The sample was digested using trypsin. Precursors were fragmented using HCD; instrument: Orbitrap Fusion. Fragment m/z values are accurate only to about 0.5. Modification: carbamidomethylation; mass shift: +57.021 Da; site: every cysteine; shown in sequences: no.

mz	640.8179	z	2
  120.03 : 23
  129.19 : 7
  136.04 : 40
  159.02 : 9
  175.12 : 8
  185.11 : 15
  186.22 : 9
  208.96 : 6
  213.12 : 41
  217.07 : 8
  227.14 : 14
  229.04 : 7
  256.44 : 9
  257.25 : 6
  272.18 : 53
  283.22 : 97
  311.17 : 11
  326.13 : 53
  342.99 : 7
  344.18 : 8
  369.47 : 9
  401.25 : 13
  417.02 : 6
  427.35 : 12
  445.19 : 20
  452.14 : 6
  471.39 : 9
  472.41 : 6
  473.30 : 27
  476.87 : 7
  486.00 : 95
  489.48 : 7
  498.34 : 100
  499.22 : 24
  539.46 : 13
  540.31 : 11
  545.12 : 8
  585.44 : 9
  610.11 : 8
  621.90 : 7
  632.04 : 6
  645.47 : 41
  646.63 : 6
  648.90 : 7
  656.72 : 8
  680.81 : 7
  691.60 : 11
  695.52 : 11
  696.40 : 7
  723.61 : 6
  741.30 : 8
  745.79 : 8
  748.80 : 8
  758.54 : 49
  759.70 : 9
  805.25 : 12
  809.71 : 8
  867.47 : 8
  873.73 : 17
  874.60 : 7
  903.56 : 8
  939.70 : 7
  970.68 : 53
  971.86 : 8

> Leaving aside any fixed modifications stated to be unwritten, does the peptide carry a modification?
No modifications to list.

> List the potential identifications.
YFPDLFPEPR (0.99)

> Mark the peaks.
F immonium at 120.03; y1 at 175.12; y2 at 272.18; a2 at 283.22; b2 at 311.17; y3 at 401.25; y8^2 at 486.00; y4 at 498.34; y4+i at 499.22; parent-18^2 at 632.04; y5 at 645.47; y5+i at 646.63; y6 at 758.54; y6+i at 759.70; y7 at 873.73; y7+i at 874.60; y8 at 970.68; y8+i at 971.86

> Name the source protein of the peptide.
Tungsten-containing formate dehydrogenase beta subunit (Q8KTI8), residues 558 to 567; it is shared, with other genes numbering 3.

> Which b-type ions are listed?
b2.

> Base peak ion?
That peak, m/z 498.34, is y4: the last 4 residues (PEPR), charge 1+.

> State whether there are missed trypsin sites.
Missed sites: 0.